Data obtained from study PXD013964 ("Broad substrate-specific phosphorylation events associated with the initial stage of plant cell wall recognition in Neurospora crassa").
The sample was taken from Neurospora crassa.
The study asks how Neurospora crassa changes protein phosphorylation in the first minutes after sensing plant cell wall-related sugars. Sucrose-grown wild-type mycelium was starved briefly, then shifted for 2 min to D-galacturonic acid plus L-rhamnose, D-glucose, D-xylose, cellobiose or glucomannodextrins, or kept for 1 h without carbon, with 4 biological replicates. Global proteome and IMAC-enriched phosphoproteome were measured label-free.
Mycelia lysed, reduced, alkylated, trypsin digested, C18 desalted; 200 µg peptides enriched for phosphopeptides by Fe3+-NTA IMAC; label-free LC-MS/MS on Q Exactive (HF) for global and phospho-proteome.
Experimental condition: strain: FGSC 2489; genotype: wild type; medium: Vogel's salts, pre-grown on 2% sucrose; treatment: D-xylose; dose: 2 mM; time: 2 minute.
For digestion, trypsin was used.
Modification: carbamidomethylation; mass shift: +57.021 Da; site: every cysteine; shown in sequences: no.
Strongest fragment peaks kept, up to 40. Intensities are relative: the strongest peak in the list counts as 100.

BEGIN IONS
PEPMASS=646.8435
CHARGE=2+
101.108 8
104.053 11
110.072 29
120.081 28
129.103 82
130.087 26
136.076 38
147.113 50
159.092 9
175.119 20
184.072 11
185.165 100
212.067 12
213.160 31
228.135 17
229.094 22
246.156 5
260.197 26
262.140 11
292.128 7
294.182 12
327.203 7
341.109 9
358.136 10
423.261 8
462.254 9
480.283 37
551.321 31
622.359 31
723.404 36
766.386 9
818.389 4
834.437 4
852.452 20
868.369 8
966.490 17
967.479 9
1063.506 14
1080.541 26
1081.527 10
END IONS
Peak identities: Imm-K (101.108), y1-18 (129.103), y1-17 (130.087), Imm-Y (136.076), y1 (147.113), a2 (185.165), b2 (213.160), internal LN (228.135), internal NN (229.094), y2 (260.197), internal AGY (292.128), b3 (327.203), internal NNE (358.136), y3 (423.261), y4 (480.283), y5 (551.321), y6 (622.359), y7 (723.404), y8-18 (834.437), y8 (852.452), y9 (966.490), y10-17 (1063.506), y10 (1080.541)
Plausible peptides: {"VLNNETAAGYLK": 0.99}
Molecular formula: C57H93N15O19 | Precursor error: -3.7 ppm | Cleavages seen: 10 of 11 | Source protein: asparagine--tRNA ligase (NCU06457, Q7RYW2) | Protein positions: 395-406 | Species: Neurospora crassa | Precursor neutral mass: 1291.672 Da | Order taken from the database: V1-L2